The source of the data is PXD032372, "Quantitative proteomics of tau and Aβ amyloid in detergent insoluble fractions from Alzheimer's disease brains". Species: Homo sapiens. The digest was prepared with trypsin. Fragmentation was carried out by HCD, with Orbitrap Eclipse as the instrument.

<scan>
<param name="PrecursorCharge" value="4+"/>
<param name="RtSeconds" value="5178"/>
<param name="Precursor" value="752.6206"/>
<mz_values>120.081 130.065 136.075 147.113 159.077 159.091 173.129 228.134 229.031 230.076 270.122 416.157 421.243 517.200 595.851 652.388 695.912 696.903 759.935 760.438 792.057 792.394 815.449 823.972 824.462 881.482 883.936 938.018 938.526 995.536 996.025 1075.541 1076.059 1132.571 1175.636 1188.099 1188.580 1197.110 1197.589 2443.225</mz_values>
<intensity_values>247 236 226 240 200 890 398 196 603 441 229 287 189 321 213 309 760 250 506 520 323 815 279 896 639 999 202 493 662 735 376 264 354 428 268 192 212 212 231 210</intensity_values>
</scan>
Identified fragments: 881.482 is y(14)(2+); 823.972 is y(13)(2+); 159.091 is immonium W; 695.912 is y(11)(2+); 995.536 is y(16)(2+); 938.526 is y(15)(2+) 13C; 824.462 is y(6)-NH3; 760.438 is y(12)(2+) 13C; 759.935 is y(12)(2+); 938.018 is y(15)(2+); 230.076 is b(2); 1132.571 is y(18)(2+); 517.200 is b(4); 652.388 is y(10)(2+); 416.157 is b(3); 815.449 is y(13)-NH3(2+); 1075.541 is y(17)(2+); 595.851 is y(9)(2+); 228.134 is int(VQ); 1188.099 is y(19)-NH3(2+); 421.243 is y(6)(2+)
First choice: NDWTVQNC[Carbamidomethyl]DLDQQSIVHIVQRPWR, confident
Elemental formula: C130H199N41O40S; Calculated mass: 3006.4519 Da; Precursor mass error: +0.5 ppm; Matched intensity: 64%; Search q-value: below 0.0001; Organism: Homo sapiens; Precursor neutral mass: 3006.453 Da